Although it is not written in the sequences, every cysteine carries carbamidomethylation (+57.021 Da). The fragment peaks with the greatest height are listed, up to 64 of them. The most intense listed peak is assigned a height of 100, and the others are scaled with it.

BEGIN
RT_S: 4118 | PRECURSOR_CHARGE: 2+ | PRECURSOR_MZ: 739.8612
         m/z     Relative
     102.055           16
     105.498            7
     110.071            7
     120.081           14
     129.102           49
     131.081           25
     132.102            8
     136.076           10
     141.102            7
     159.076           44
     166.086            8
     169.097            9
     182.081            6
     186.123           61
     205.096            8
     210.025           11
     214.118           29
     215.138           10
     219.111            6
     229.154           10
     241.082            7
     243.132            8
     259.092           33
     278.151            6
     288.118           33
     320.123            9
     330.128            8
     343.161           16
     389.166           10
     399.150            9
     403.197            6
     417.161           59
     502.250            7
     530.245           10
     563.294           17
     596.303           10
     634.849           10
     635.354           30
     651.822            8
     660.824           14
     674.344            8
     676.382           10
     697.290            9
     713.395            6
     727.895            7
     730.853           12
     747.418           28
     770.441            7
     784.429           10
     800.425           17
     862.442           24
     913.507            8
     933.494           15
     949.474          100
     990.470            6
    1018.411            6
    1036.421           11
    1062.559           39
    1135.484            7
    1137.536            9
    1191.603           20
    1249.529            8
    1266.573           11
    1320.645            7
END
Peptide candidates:
* SAEEISDAIREKM	99%
Mods: none | Molecular formula: C60H103N17O24S | Theoretical neutral mass: 1477.7083 Da | Error: -0.3 ppm | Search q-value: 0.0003 | From protein: Cytoplasmic dynein 1 heavy chain 1 (DYNC1H1, Q14204) | Protein positions: 3355-3367 | Organism: Homo sapiens | Order not shown by the fragments: S1-A2, R10-E11, K12-M13
Identified fragments: 102.055 is imm(E), 131.081 is a2+, 159.076 is b2+, 215.138 is int. EI-CO, 241.082 is int. EE-H2O, 243.132 is int. EI, 259.092 is int. EE, 278.151 is y2+, 288.118 is b3+, 330.128 is int. AEE, 389.166 is a4+, 399.150 is b4-H2O+, 417.161 is b4+, 502.250 is a5+, 530.245 is b5+, 563.294 is y4+, 596.303 is y10++, 651.822 is y11-H2O++, 660.824 is y11++, 676.382 is y5+, 730.853 is p-H2O++, 747.418 is y6+, 862.442 is y7+, 949.474 is y8+, 1062.559 is y9+, 1191.603 is y10+, 1320.645 is y11+

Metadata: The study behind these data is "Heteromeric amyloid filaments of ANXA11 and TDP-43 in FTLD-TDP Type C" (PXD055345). Sample: Homo sapiens. Digestion was done with chymotrypsin. Fragmentation: HCD; instrument: Q Exactive Plus.